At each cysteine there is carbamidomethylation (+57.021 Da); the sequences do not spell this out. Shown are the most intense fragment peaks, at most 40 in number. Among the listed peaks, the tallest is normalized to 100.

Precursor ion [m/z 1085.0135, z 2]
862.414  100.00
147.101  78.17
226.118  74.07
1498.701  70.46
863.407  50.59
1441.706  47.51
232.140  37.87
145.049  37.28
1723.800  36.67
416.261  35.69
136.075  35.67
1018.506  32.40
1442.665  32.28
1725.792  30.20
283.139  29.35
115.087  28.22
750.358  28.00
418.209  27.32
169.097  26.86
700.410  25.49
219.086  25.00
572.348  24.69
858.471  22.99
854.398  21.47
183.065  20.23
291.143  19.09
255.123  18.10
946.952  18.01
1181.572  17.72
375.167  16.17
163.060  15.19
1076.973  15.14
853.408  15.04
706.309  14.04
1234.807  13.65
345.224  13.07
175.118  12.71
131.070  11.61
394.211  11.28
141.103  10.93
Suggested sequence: GGYPAPQGPYYCSAGAGVAIGR (99%)
Elemental formula: C96H141N27O29S
Theoretical neutral mass: 2168.0109 Da
Precursor mass error: +0.7 ppm
Intensity explained: 50%
Cleavages seen: 12 of 21
Fragment ions:
y1+	175.118
y2+	232.140
y3+	345.224
y4+	416.261
y6+	572.348
y8+	700.410
y10+	858.471
y11+	1018.506
y12+	1181.572
y15+	1498.701
y17++	862.414
b4+	375.167
y17-H2O++	853.408
int(PA-CO)	141.103
int(PA)	169.097
int(PQ)	226.118
int(PQG)	283.139
Imm-Y	136.075

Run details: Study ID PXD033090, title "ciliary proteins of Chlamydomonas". Organism: Chlamydomonas reinhardtii. Sample details: strain: 21gr (CC-1690, mt+); genotype: wild type; material: cilia. The digest was prepared with trypsin. The mass spectrometer used was Q Exactive HF, with HCD as the fragmentation method.